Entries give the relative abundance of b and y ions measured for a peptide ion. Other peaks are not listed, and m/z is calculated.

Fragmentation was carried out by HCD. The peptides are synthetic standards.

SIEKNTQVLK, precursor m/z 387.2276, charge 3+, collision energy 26
147.113 79 y1
201.123 50 b2
244.166 2 y4^2
260.197 44 y2
359.265 27 y3
415.758 42 y7^2
458.261 2 b4
480.280 100 y8^2
487.324 15 y4
536.822 17 y9^2
572.304 8 b5
588.372 33 y5
673.352 4 b6
702.414 88 y6
801.410 2 b7
830.509 8 y7

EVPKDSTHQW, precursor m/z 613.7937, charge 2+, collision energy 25
229.118 8 b2
333.156 5 y2
499.738 100 y8^2
511.749 20 b9^2
549.272 3 y9^2
658.294 1 y5
773.321 5 y6
894.432 8 b8
901.416 2 y7
998.469 24 y8

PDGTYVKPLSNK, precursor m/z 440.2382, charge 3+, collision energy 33
131.081 5 y2^2
147.113 35 y1
213.087 23 b2
261.156 15 y2
270.108 20 b3
279.666 33 y5^2
343.713 4 y6^2
348.188 44 y3
371.156 26 b4
461.272 20 y4
474.779 8 y8^2
525.303 4 y9^2
534.219 21 b5
553.814 10 y10^2
558.325 100 y5
611.327 18 y11^2
633.288 9 b6
686.420 20 y6
761.383 3 b7
785.488 13 y7
948.551 5 y8

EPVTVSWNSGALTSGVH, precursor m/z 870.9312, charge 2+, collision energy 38
156.077 100 y1
227.103 12 b2
255.145 12 y2
312.167 19 y3
326.171 6 b3
399.199 30 y4
427.219 7 b4
500.246 27 y5
613.330 12 y6
684.367 4 y7
741.389 8 y8
828.421 9 y9
942.464 8 y10
1128.543 4 y11
1215.575 7 y12
1415.691 2 y14

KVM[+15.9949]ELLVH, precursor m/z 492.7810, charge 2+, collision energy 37
156.077 100 y1
228.171 3 b2
255.145 19 y2
368.229 5 y3
375.206 2 b3
481.313 2 y4
504.249 6 b4
610.356 2 y5
617.333 8 b5
730.417 5 b6
757.391 3 y6
829.485 2 b7
856.460 1 y7

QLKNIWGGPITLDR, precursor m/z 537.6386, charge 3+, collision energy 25
175.119 8 y1
242.150 3 b2
252.642 2 y4^2
290.146 6 y2
357.711 100 y6^2
386.222 21 y7^2
392.229 6 b6^2
403.230 18 y3
414.732 6 y8^2
420.740 3 b7^2
449.251 7 b8^2
484.288 3 b4
497.777 5 b9^2
504.278 76 y4
507.772 9 y9^2
554.319 1 b10^2
564.314 1 y10^2
597.372 18 b5
617.362 24 y5
685.383 10 y12^2
714.414 44 y6
741.925 2 y13^2
771.436 19 y7
783.451 6 b6
828.457 81 y8
840.473 6 b7
897.494 13 b8
1014.537 4 y9

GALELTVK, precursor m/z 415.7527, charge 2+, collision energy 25
129.066 53 b2
147.113 16 y1
242.150 22 b3
246.181 14 y2
347.229 24 y3
351.723 100 y6^2
371.193 5 b4
387.242 5 y7^2
460.313 64 y4
589.356 98 y5
702.440 85 y6

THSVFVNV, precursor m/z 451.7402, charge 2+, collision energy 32
118.086 26 y1
232.129 23 y2
239.114 48 b2
326.146 27 b3
425.214 48 b4
572.283 100 b5
671.351 21 b6
785.394 7 b7

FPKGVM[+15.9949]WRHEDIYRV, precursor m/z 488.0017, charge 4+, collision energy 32
118.086 7 y1
245.128 10 b2
274.187 8 y2
275.671 2 y4^2
373.223 2 b3
385.868 3 b9^3
428.882 3 b10^3
437.251 44 y3
466.235 6 y7^2
467.224 14 b11^3
474.231 3 y10^3
504.919 4 b12^3
526.261 19 y12^3
529.313 5 b5
544.286 6 y8^2
550.335 39 y4
568.959 76 y13^3
578.298 19 b9^2
601.310 100 y14^3
637.325 21 y9^2
665.362 20 y5
700.332 6 b11^2
710.843 11 y10^2
760.377 5 y11^2
788.888 67 y12^2
794.404 9 y6
852.936 13 y13^2
931.463 3 y7